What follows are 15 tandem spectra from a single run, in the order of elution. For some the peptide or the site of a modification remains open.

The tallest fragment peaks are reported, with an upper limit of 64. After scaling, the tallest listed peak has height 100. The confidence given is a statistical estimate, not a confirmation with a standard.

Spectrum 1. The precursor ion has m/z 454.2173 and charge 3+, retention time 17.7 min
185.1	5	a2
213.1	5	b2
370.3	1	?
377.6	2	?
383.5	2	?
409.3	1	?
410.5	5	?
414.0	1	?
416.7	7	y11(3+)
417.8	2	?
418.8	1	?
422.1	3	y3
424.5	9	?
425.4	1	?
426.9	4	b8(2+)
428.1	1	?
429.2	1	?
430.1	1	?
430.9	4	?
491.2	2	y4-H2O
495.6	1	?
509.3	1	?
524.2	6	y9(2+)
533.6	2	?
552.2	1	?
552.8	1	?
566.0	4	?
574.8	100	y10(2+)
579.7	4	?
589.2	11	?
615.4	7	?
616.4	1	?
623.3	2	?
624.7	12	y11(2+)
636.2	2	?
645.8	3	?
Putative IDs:
1) LVTGD(-h2o)RNNSSC(cam)R (0.45)
2) LVTGDRNNS(-h2o)SC(cam)R (0.25)
3) something else (0.30)
The doubt is over which residue is modified.

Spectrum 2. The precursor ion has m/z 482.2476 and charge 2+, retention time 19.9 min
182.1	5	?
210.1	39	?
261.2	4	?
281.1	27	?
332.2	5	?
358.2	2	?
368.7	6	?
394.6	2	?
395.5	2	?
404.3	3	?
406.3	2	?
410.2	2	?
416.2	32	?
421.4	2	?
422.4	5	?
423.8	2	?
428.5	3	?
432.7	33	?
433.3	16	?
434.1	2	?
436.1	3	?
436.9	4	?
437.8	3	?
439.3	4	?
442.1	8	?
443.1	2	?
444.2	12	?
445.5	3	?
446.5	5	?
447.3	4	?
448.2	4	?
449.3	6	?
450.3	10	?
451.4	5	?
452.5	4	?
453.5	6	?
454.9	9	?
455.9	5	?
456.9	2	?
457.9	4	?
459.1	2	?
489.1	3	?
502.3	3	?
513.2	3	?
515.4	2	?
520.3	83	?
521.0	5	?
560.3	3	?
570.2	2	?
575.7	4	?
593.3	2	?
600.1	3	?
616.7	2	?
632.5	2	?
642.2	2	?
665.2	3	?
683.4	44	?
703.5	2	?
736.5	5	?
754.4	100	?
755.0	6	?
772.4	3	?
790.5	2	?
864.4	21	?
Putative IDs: unassigned

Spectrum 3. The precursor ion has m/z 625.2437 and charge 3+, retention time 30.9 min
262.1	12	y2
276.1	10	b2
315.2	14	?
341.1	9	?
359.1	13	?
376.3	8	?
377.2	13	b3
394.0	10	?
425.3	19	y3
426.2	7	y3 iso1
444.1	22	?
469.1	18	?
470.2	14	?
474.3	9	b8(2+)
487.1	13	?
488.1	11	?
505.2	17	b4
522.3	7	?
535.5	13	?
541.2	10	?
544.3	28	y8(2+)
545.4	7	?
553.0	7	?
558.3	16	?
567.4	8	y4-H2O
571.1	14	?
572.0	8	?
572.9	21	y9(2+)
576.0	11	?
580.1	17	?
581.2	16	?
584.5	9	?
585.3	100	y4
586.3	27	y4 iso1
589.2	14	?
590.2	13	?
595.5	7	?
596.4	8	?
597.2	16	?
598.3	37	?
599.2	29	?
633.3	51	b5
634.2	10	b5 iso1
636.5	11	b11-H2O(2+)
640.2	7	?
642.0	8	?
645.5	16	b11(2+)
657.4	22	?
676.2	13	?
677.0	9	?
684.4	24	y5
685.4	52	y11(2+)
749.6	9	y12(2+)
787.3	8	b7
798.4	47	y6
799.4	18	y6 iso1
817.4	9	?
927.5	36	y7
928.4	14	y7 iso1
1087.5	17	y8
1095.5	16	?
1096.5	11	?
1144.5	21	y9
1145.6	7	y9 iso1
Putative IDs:
1) C(cam)N(deam)TQQPGC(cam)ENVC(cam)YDK (0.95)
Theoretical neutral mass: 1872.7077 Da | Error: +0.8 ppm | Intensity explained: 56%

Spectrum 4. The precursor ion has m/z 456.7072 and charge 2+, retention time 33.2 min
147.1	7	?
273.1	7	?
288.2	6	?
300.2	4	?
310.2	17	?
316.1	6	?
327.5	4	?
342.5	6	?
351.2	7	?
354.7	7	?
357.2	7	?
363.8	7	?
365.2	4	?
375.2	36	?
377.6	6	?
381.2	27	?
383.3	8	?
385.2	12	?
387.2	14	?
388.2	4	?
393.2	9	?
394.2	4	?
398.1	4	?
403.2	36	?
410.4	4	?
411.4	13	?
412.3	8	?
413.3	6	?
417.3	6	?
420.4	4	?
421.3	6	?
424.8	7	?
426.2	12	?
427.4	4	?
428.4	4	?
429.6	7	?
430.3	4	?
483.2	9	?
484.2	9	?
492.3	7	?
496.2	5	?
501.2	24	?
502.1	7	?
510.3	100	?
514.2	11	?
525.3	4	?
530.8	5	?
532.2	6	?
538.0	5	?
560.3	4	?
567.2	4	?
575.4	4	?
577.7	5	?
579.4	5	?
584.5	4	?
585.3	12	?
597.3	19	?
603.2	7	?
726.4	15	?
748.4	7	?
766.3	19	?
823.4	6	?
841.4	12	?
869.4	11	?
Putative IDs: none found

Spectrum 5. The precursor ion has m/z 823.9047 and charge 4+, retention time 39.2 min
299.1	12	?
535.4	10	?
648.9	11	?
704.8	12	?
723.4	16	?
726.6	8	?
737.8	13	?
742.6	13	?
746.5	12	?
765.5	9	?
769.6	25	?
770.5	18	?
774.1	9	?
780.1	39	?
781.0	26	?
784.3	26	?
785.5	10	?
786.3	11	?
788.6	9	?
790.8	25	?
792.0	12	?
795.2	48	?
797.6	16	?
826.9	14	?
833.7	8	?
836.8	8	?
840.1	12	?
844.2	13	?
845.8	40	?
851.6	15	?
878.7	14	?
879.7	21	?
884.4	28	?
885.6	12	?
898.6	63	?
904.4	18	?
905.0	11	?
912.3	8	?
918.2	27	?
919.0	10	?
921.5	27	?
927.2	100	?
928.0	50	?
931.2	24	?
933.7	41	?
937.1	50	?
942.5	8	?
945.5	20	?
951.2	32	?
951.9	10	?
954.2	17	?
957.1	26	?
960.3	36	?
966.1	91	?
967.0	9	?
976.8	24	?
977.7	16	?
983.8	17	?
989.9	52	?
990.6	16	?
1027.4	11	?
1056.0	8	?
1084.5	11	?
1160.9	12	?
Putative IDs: none found

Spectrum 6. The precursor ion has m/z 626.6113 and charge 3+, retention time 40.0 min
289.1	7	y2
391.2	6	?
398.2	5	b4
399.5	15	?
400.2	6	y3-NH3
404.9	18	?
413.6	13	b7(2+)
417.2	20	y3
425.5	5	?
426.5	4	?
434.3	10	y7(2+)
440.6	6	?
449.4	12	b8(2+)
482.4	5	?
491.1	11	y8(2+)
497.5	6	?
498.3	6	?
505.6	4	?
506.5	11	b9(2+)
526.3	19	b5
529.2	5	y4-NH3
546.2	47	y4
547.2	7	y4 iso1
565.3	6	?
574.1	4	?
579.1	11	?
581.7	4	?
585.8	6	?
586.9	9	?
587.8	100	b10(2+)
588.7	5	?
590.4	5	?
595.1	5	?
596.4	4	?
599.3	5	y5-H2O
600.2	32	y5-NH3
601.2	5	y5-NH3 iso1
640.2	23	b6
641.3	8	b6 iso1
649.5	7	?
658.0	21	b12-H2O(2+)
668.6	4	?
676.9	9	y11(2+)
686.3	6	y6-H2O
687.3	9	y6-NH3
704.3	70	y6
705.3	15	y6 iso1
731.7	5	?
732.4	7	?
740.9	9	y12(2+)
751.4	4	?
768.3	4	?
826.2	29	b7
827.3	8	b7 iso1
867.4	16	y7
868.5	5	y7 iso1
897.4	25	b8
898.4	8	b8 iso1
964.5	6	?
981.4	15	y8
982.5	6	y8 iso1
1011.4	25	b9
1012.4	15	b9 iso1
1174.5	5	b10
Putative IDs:
1) QASE(-h2o)QNWANYSAEQNR (0.45)
2) QAS(-h2o)EQNWANYSAEQNR (0.40)
3) something else (0.15)
The doubt is over which residue is modified.

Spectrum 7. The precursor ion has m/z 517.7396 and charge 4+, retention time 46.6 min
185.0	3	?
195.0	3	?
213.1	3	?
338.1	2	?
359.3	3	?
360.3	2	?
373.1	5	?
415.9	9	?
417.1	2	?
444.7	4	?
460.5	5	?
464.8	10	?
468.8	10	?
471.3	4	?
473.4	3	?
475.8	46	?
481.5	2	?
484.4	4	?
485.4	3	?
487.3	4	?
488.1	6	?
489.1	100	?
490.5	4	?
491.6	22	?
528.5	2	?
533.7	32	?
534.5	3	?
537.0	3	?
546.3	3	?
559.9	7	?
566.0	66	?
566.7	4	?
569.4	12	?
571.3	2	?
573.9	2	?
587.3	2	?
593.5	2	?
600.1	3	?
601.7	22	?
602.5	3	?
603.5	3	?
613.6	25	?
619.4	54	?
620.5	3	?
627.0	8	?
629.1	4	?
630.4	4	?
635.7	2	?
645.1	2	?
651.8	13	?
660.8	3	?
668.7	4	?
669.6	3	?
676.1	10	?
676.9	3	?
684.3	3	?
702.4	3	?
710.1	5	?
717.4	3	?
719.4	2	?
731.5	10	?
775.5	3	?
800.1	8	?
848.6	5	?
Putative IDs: no reliable match

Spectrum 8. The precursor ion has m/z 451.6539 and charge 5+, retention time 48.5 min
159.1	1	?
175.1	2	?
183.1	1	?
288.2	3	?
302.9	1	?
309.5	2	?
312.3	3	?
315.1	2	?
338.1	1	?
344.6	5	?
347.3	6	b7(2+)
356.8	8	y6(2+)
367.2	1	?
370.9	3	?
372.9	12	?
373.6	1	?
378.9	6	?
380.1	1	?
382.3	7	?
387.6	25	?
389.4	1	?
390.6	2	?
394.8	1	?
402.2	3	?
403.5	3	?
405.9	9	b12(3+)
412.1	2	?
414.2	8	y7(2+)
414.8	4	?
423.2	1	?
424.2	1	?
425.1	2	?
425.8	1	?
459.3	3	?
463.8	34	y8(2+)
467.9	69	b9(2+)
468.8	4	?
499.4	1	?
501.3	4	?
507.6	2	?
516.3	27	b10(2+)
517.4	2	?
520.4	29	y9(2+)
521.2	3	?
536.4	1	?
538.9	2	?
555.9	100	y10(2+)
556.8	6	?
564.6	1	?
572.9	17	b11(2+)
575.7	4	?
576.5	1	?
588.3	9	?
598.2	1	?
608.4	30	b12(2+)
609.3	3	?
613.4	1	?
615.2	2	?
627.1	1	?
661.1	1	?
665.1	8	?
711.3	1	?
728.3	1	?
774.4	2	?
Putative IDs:
1) KVAAGHELQPLAIVDQRPS(-h2o)SR (0.40)
2) KVAAGHELQPLAIVDQRPSS(-h2o)R (0.40)
3) KVAAGHELQPLAIVD(-h2o)QRPSSR (0.05)
4) something else (0.15)
The doubt is over which residue is modified.

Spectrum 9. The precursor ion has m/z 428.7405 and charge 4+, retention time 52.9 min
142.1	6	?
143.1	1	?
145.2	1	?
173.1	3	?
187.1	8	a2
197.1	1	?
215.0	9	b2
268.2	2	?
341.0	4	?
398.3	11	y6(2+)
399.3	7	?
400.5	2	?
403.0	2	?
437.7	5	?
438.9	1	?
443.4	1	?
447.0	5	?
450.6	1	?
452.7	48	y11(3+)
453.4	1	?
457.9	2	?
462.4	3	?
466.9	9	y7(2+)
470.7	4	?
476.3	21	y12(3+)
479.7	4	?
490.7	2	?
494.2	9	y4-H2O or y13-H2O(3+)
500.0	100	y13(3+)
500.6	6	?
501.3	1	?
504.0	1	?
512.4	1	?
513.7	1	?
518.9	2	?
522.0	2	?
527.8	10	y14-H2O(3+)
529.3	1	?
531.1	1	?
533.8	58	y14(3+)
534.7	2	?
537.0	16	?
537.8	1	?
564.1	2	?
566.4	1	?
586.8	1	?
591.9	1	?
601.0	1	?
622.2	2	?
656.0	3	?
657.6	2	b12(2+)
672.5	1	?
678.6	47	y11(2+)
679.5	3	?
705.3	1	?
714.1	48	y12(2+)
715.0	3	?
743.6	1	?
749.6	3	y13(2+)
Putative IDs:
1) ITAAE(-h2o)ALKHPWISHR (0.85)
2) something else (0.15)
Theoretical neutral mass: 1710.9318 Da | Error: +0.6 ppm | Intensity explained: 77%

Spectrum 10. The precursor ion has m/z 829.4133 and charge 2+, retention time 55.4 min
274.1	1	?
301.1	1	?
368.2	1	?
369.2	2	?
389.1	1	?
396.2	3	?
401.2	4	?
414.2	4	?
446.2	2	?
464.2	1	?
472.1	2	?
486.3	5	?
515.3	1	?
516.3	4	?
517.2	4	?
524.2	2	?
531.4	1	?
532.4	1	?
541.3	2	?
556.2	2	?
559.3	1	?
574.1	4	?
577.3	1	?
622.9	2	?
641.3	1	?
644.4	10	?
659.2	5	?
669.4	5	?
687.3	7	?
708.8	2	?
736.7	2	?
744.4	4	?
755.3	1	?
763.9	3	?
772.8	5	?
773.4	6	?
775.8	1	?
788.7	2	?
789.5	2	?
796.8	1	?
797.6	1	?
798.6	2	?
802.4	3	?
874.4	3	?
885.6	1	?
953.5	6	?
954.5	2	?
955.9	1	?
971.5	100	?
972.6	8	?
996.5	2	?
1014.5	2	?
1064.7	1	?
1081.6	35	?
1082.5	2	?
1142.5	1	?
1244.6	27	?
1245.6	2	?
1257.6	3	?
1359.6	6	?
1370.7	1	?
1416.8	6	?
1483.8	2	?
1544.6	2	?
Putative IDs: no confident match

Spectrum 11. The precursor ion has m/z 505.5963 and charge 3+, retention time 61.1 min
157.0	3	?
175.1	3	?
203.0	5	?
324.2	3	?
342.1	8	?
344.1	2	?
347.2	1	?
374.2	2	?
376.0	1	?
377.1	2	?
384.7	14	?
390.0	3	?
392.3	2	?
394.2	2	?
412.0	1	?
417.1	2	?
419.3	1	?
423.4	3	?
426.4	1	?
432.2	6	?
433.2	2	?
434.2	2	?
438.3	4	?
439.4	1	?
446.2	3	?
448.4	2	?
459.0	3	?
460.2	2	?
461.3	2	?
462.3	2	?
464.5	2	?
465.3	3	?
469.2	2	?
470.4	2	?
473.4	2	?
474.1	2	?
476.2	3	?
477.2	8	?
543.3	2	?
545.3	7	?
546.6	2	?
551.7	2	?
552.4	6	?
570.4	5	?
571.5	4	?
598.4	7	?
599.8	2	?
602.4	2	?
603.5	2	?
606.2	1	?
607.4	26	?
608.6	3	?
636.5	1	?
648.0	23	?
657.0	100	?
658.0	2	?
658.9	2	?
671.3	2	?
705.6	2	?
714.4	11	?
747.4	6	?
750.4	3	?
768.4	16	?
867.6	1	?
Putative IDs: unidentified

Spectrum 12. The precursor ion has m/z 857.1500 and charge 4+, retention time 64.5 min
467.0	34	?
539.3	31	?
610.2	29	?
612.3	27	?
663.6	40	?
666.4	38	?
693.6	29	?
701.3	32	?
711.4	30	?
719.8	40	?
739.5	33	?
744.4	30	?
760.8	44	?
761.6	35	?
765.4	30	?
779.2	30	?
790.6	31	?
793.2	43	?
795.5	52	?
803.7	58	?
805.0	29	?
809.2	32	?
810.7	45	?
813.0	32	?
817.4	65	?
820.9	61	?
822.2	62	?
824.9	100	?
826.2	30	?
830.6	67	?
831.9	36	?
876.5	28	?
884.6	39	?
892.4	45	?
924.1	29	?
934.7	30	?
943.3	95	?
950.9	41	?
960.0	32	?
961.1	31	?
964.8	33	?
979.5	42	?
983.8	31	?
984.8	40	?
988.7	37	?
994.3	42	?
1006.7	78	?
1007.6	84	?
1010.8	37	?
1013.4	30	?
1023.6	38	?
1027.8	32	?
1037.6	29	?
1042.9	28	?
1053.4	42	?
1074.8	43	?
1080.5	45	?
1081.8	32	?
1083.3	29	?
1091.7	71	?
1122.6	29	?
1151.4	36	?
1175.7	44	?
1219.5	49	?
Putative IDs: not identified

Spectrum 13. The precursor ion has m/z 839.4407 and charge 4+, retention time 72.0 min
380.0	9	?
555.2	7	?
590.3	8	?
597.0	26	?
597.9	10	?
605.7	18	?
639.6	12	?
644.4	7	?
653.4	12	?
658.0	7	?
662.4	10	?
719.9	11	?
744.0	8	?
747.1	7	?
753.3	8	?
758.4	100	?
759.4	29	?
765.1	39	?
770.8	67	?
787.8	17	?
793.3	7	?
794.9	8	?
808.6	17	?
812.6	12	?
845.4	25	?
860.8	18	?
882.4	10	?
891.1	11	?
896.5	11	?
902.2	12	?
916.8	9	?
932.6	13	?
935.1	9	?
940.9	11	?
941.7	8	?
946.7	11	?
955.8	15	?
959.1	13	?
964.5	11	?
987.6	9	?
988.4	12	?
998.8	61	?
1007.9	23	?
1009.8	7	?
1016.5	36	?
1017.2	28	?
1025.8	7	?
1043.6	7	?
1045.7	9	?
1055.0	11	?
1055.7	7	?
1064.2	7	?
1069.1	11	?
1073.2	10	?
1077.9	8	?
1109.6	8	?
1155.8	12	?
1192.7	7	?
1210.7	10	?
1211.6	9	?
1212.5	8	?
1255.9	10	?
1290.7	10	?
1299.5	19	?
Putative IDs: no confident match

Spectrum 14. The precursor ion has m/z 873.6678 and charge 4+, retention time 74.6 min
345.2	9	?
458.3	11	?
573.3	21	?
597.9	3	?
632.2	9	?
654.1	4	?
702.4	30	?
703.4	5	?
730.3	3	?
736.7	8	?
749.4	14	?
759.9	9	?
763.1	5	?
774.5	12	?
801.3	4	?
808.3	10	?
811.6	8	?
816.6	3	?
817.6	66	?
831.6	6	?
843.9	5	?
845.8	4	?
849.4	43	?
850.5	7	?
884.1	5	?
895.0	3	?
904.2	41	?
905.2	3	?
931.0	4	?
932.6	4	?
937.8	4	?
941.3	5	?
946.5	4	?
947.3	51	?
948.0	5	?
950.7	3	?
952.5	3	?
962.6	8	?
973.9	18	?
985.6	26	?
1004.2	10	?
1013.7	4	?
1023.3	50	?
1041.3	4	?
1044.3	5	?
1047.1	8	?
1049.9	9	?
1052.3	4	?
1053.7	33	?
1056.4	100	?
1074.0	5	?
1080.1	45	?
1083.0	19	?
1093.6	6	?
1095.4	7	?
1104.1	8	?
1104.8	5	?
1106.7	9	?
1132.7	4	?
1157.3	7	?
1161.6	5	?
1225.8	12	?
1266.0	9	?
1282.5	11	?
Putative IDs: no peptide assigned

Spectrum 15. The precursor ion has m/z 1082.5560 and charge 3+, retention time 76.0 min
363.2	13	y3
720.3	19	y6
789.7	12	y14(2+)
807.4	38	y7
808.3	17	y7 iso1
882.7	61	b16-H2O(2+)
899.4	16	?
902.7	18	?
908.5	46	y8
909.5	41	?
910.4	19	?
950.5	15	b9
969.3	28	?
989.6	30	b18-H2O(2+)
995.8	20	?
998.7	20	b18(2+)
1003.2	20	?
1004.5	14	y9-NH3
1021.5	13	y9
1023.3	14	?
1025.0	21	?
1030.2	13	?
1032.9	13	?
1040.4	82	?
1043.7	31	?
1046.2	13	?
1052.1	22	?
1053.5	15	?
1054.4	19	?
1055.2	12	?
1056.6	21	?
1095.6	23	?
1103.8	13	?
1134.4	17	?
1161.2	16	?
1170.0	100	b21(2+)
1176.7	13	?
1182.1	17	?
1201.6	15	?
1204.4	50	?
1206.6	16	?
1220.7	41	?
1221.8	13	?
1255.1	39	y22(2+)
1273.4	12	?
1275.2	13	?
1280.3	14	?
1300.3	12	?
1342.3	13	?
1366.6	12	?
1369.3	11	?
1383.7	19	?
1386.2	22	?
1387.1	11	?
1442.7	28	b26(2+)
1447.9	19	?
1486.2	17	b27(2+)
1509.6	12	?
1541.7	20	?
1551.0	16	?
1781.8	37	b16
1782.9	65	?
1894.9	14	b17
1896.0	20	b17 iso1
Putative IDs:
1) Q(-nh3)PTELDALVFGHLYTILTTQLTSDELSEK (0.30)
2) something else (0.70)

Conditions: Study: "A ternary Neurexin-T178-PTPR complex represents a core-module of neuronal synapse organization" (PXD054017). The study covers Mus musculus and Rattus norvegicus. Sample conditions: material: brain membrane fraction; treatment: affinity purification with anti-TAFA1; method: Orbitrap Elite, CID top10. Enzyme used for proteolysis: trypsin. Precursor fragmentation: CID. Fragment masses are of low resolution, good to about 0.5 m/z.